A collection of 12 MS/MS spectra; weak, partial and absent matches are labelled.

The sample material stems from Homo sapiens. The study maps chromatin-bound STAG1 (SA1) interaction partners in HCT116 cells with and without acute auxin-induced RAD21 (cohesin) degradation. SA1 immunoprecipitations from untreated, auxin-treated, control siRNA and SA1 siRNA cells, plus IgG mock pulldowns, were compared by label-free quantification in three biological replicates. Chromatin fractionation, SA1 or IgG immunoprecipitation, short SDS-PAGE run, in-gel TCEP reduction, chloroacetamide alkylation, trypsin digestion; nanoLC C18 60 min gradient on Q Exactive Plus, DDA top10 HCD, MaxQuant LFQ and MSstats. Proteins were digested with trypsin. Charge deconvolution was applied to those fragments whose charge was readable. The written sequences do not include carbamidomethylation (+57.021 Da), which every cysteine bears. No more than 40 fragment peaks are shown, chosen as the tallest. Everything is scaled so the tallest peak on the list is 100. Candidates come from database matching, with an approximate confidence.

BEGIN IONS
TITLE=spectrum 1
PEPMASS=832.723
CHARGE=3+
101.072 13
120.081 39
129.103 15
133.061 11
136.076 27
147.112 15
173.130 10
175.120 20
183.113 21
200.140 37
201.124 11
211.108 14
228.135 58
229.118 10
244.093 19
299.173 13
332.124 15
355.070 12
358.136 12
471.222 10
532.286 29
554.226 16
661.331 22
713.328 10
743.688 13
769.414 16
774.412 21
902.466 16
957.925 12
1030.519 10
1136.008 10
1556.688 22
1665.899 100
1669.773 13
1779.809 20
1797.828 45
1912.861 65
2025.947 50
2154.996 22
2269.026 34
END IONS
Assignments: none made
Putative peptide: no peptide assigned

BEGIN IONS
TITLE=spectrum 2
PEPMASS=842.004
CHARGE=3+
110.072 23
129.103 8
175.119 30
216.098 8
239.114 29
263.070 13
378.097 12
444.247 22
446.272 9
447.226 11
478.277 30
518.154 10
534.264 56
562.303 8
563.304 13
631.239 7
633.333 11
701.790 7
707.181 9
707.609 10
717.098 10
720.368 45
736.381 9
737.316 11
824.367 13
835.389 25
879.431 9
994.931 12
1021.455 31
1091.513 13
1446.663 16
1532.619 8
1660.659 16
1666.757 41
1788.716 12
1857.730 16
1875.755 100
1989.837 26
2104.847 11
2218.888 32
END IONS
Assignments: y1 +R = 175.119 | y4 +GSQ = 447.226 | y5 +S = 534.264 | y6 +V = 633.333 | y7 +S = 720.368 | y8 +D = 835.389 | y10 +GE = 1021.455 | y16 = 1660.659 | y17 +Q = 1788.716 | y18 +S = 1875.755 | y19^2+ +I = 994.931 | y21 +DD = 2218.888 | y18-H2O = 1857.730 | b5-H2O = 518.154 | b6-H2O = 631.239 | int. SQ = 216.098 | int. M(+15.99)D = 263.070 | int. M(+15.99)DD = 378.097
Putative peptide: GTM(+15.99)DDISQEEGSSQGEDSVSGSQR, carrying a sodium ion in place of a proton (+21.982 Da) at an undetermined site
P(correct): 90%
Organism: Homo sapiens

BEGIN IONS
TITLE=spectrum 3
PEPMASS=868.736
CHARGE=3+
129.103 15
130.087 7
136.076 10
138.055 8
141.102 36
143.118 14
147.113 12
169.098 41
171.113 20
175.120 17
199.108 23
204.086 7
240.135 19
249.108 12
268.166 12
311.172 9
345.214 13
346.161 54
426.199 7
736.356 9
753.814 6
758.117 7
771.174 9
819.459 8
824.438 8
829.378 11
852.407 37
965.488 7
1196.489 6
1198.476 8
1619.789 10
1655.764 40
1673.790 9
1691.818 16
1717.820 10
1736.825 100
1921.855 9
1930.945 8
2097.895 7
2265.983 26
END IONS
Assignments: y2 +TE = 249.108 | y3 +P = 346.161 | y20 = 2097.895 | y22 +PA = 2265.983 | b2 +VA = 171.113 | b3 +P = 268.166 | y8-NH3^2+ = 426.199 | a2 = 143.118 | int. APA = 240.135 | int. APAA = 311.172
Putative peptide: VAPAPAAADAEVEQTDAESKDAVPTE with a sodium ion in place of a proton (+21.982 Da) (unlocalised)
P(correct): 40%

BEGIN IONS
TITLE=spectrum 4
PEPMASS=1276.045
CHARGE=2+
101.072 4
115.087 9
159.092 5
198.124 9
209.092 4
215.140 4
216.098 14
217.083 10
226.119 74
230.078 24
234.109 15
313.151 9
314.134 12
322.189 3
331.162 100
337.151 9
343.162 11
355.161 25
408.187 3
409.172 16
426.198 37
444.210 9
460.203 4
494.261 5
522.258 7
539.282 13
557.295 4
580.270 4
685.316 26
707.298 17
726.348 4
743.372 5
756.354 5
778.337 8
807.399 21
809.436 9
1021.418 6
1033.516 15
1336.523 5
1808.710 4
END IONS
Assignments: y2 +QS = 234.109 | y3 +P = 331.162 | y6 +PQE(+21.98) = 707.298 | y7 +A = 778.337 | y10 +GGE = 1021.418 | y13 +GEE = 1336.523 | y18 = 1808.710 | b2 +DN = 230.078 | b3 +L = 343.162 | b4 +T = 444.210 | b5 +L = 557.295 | b6 +W = 743.372 | y2-H2O = 216.098 | y2-NH3 = 217.083 | y3-H2O = 313.151 | y3-NH3 = 314.134 | b4-H2O = 426.198 | b5-H2O = 539.282 | b6-NH3 = 726.348 | int. PQ-CO = 198.124 | int. LT = 215.140 | int. PQ = 226.119 | int. GEAP = 355.161 | Imm-Q = 101.072 | Imm-W = 159.092
Putative peptide: DNLTLWTADNAGEEGGEAPQEPQS and a sodium ion in place of a proton (+21.982 Da), position not fixed by the fragments
P(correct): 40%

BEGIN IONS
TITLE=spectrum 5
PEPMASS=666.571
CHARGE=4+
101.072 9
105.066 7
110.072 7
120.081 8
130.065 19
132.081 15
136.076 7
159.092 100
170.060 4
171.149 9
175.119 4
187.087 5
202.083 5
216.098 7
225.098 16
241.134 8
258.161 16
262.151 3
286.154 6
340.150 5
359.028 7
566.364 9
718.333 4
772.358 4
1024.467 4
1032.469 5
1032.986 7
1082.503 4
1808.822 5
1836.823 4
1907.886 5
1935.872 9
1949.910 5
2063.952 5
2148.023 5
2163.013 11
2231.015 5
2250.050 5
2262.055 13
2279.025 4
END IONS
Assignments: none made
Putative peptide: no confident match

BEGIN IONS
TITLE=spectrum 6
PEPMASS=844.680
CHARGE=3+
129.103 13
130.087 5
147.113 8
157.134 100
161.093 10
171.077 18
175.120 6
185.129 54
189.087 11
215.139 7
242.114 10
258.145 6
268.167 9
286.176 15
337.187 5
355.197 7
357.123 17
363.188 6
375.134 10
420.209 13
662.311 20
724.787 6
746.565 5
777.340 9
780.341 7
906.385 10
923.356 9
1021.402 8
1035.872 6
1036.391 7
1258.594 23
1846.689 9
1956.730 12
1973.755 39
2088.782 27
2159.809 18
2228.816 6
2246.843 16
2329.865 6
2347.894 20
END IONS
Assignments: y1 +K = 147.113 | y3 +SE = 363.188 | y4 +G = 420.209 | y6 +NQ = 662.311 | y7 +D = 777.340 | y8 +E = 906.385 | y9 +D = 1021.402 | y16^2+ = 923.356 | y18 +GA = 1973.755 | y19 +D = 2088.782 | y20 +A = 2159.809 | y21 +S = 2246.843 | y22 +T = 2347.894 | b2 +AL = 185.129 | b3 +T = 286.176 | y1-H2O = 129.103 | y1-NH3 = 130.087 | y2-H2O = 258.145 | y18-NH3 = 1956.730 | y19-NH3^2+ = 1036.391 | y21-H2O = 2228.816 | y22-H2O = 2329.865 | b3-H2O = 268.167 | b4-H2O = 355.197 | a2 = 157.134 | int. TS-CO = 161.093 | int. TS-H2O = 171.077 | int. TS = 189.087 | int. LT = 215.139
Putative peptide: ALTSADGASEEQSQNDEDNQGSEK and a sodium ion in place of a proton (+21.982 Da), position not fixed by the fragments
P(correct): 90%
Organism: Homo sapiens

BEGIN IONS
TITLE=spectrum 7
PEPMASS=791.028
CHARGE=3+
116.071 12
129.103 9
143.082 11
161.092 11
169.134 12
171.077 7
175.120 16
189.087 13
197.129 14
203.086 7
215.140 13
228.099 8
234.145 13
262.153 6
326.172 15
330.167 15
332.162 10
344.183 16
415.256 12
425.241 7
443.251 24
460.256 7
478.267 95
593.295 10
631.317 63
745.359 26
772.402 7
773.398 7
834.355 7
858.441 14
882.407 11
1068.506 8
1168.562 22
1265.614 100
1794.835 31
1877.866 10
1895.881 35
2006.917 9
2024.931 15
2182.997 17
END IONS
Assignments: none made
Putative peptide: unassigned

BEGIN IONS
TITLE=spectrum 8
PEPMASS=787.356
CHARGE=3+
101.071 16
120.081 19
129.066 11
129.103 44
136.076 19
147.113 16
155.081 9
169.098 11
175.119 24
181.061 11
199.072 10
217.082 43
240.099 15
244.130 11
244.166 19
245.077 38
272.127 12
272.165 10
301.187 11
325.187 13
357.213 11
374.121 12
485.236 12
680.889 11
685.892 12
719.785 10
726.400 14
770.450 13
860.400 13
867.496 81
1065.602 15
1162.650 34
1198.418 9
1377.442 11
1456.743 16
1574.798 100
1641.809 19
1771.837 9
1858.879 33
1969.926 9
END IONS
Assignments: y1 +K = 147.113 | y2 +P = 244.166 | y3 +G = 301.187 | y7^2+ = 357.213 | y8 +G = 770.450 | y9 +P = 867.496 | y11 +PT = 1065.602 | y12 +P = 1162.650 | y19 = 1771.837 | y20 +S = 1858.879 | b2 +DE = 245.077 | b3 +E = 374.121 | b12 = 1198.418 | y1-H2O = 129.103 | y21-NH3 = 1969.926 | a2 = 217.082 | int. AG = 129.066 | int. GP = 155.081 | Imm-Q = 101.071
Putative peptide: DEEQSEADAGSGPPTPGPTTLGPK with a sodium ion in place of a proton (+21.982 Da); the site is not settled
P(correct): 90%
Organism: Homo sapiens

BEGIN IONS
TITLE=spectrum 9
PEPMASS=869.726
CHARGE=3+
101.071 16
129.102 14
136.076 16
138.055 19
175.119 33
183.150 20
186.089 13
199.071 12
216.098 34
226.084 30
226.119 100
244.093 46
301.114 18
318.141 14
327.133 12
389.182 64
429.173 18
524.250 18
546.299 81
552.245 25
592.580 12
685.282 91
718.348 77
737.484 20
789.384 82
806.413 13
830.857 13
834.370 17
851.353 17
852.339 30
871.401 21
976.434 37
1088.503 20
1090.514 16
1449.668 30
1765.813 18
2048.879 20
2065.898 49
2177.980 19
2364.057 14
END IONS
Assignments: y1 +R = 175.119 | y6 = 546.299 | y8 +GD = 718.348 | y9 +A = 789.384 | y12 +GNQ = 1088.503 | y15 +PIE(+21.98) = 1449.668 | y18 +TNT = 1765.813 | y20^2+ +GE = 976.434 | y21 +N = 2065.898 | y24 +GQL = 2364.057 | b2 +NE = 244.093 | b3 +G = 301.114 | b4 +Q = 429.173 | y21-NH3 = 2048.879 | b2-H2O = 226.084 | b5-H2O = 524.250 | a2 = 216.098 | int. GQ = 186.089 | Imm-Q = 101.071
Putative peptide: NEGQLNGETNTPIEGNQAGDAAASAR with a sodium ion in place of a proton (+21.982 Da) (unlocalised)
P(correct): 40%

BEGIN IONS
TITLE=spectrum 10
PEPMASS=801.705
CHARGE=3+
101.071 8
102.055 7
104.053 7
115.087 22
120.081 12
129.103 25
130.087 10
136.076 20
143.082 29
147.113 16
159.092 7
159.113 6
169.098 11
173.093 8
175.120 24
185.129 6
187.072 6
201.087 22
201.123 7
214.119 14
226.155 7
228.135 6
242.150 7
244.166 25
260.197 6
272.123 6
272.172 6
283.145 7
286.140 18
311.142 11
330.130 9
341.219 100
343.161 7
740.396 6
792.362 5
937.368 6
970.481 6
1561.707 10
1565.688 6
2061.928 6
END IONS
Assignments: y1 +K = 147.113 | y2 +P = 244.166 | y3 +P = 341.219 | b2 +AA = 143.082 | b3 +A = 214.119 | b4 +E = 343.161 | y1-H2O = 129.103 | y1-NH3 = 130.087 | y2-H2O = 226.155 | a2 = 115.087 | int. AT = 173.093 | int. AE = 201.087 | int. VQ = 228.135 | int. LQ = 242.150 | int. AAE = 272.123 | int. AEE = 330.130 | Imm-Q = 101.071 | Imm-E = 102.055
Putative peptide: AAAEELQEAAGAGDGATENGVQPPK and a sodium ion in place of a proton (+21.982 Da), position not fixed by the fragments
P(correct): 40%

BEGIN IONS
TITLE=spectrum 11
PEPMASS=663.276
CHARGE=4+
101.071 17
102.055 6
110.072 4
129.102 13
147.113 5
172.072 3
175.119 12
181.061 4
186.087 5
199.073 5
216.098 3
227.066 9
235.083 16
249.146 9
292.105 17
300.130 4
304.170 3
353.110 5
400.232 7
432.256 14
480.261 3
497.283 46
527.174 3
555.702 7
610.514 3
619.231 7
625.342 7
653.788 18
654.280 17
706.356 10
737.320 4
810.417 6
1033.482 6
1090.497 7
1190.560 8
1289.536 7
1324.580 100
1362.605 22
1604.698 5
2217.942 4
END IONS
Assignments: y1 +R = 175.119 | y3 +PQ = 400.232 | y4 +P = 497.283 | y4^2+ = 249.146 | y5 +Q = 625.342 | y7 +GQ = 810.417 | y10 +E(+21.98)TQ = 1190.560 | y12 +GD = 1362.605 | y14 +NQ = 1604.698 | y4-NH3 = 480.261 | y13-NH3^2+ = 737.320 | y19-NH3 = 2217.942 | b2-H2O = 227.066 | b5-H2O = 527.174 | a1 = 102.055 | int. NQG = 300.130 | Imm-Q = 101.071
Putative peptide: EDGNEEDKENQGDETQGQQPPQR + a sodium ion in place of a proton (+21.982 Da) (site open)
P(correct): 40%

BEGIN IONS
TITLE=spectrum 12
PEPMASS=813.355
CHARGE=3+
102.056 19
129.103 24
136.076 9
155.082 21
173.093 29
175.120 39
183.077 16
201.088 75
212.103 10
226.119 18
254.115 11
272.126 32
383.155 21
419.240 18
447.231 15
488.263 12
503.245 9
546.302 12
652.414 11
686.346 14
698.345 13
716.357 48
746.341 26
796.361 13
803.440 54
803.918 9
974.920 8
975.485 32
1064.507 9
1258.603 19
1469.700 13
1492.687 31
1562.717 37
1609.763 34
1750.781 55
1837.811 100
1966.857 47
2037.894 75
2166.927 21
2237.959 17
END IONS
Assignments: none made
Putative peptide: unassigned